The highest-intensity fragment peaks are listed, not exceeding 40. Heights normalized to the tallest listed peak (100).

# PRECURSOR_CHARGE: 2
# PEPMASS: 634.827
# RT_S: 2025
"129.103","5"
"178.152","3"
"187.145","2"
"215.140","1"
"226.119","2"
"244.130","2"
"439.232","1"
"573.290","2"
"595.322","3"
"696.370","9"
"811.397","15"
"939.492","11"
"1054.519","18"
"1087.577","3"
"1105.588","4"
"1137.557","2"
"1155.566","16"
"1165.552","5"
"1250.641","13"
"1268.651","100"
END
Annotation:
y3: 439.232
y5: 595.322
y6: 696.370
y7: 811.397
y8: 939.492
y9: 1054.519
y10: 1155.566
b2: 215.140
b5: 573.290
b10: 1087.577
y10-H2O: 1137.557
a2: 187.145
precursor: 1268.651
Proposed sequence: LTDKDTGVTRY (firm)
Theoretical neutral mass: 1267.6408 Da | Cleavages seen: 8 of 10 | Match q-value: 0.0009 | Source protein: MAP kinase-activating death domain protein (MADD, Q8WXG6) | Residues: 81-91 | Observed mass: 1267.639 Da

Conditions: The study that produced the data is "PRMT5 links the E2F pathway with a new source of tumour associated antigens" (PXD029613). This one is from Homo sapiens. Sample conditions: strain: HCT116; material: colon cancer cells. Digestion protocol: none (no protease). Which instrument? Orbitrap Fusion Lumos.